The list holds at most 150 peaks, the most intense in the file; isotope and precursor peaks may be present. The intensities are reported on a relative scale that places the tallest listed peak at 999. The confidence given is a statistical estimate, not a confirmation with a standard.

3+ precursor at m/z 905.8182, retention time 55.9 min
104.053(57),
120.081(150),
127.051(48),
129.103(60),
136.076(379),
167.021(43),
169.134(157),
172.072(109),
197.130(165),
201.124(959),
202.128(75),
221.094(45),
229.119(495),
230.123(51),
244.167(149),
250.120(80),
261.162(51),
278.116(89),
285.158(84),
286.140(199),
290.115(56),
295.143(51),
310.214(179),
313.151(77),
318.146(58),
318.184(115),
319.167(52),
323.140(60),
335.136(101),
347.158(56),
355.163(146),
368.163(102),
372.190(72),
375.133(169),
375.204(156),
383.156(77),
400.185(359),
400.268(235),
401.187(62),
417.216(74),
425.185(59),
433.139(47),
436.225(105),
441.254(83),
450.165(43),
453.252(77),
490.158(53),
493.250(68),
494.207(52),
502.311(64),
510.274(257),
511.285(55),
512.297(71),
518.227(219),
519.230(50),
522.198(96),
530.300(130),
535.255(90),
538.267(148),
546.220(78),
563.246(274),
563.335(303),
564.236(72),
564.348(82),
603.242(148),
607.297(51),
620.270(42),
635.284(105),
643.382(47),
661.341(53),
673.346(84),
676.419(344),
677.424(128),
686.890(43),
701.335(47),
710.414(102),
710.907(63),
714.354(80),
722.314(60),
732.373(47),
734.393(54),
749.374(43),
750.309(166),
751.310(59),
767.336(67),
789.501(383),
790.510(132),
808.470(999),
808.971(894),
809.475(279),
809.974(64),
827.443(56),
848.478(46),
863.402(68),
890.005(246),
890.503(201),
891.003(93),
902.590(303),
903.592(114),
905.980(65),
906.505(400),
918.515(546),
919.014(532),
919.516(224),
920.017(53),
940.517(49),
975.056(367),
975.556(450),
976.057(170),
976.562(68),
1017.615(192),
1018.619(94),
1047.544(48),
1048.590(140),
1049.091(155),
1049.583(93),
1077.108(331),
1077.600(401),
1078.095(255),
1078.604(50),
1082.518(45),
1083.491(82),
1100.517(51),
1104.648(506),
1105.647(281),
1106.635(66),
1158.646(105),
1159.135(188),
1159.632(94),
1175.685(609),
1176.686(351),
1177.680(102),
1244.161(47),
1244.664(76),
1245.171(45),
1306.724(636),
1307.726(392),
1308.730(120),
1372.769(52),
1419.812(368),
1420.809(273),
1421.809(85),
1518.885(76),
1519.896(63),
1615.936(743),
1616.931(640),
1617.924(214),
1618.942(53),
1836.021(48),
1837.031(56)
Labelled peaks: y14^2 808.470 | a2 201.124 | y14^2 M+1 808.971 | y14 1615.936 | y14 M+1 1616.931 | y11 1306.724 | y10 1175.685 | y16^2 918.515 | y16^2 M+1 919.014 | y9 1104.648 | b2 229.119 | y17^2 M+1 975.556 | y11 M+1 1307.726 | y6 789.501 | Y immonium 136.076 | y12 1419.812 | y17^2 975.056 | b4 400.185 | y10 M+1 1176.686 | y5 676.419 | y19^2 1077.108 | y4 563.335 | y7 902.590 | y9 M+1 1105.647 | y14^2 M+2 809.475 | b5 563.246 | y12 M+1 1420.809 | y15^2 890.005 | y3 400.268 | y16^2 M+2 919.516 | y14 M+2 1617.924 | y15^2 M+1 890.503 | b3 286.140 | y8 1017.615 | int(PVL) 310.214 | y17^2 M+2 976.057 | b7-NH3 750.309 | int(PV) 197.130 | int(PV-CO) 169.134 | int(GFLG) 375.204 | y18^2 M+1 1049.091 | F immonium 120.081 | y2 244.167 | b6-NH3 603.242 | y18^2 1048.590 | y6 M+1 790.510 | y5 M+1 677.424 | y11 M+2 1308.730 | int(GFL) 318.184 | y7 M+1 903.592 | int(GN) 172.072 | y20^2 1158.646 | int(YGF) 368.163 | y12^2 710.414 | y10 M+2 1177.680 | int(GNY) 335.136 | y8 M+1 1018.619 | y15^2 M+2 891.003 | y18^2 M+2 1049.583 | a5 535.255 | int(NY) 278.116 | y12 M+2 1421.809 | int(LGN) 285.158 | int(PVLM) 441.254 | b10-NH3 1083.491 | int(NY-CO) 250.120 | b5-NH3 546.220 | b4-NH3 383.156 | y13 1518.885 | y22^2 M+1 1244.664 | a2 M+1 202.128 | int(GYPV) 417.216 | a4 372.190 | int(PVLMA) 512.297 | b8-NH3 863.402 | y17^2 M+3 976.562 | b7 767.336 | y14^2 M+3 809.974 | y13 M+1 1519.896 | b4 M+1 401.187 | y1-H2O 129.103 | b7-NH3 M+1 751.310 | int(GYP) 318.146 | M immonium 104.053 | y16 M+1 1837.031 | y16^2 M+3 920.017 | int(FL) 261.162 | b10 1100.517 | b2 M+1 230.123 | y16 1836.021 | y22^2 1244.161 | int(YG) 221.094 | y22^2 M+2 1245.171 | b6 620.270
Likeliest peptide: DLGNYGFLGYPVLMASDILIYRPK [99%]
Modifications: none
Error: +6.8 ppm
Cleavages seen: 21 of 23
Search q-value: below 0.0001
Protein match: Tryptophan--tRNA ligase (trpS, Q72FS1)
Location: 124-147
Species: Nitratidesulfovibrio vulgaris
Stretches of unproven order: D1-L2, P23-K24

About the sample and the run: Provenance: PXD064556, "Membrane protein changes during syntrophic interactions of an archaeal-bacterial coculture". Species listed for the study: Nitratidesulfovibrio vulgaris str. Hildenborough and Methanococcus maripaludis S2. Sample details: material: whole cells; medium: CCMA medium, anaerobic, 37 °C; time: stationary phase. Digestion was done with trypsin. These are HCD spectra acquired on Orbitrap Exploris 480.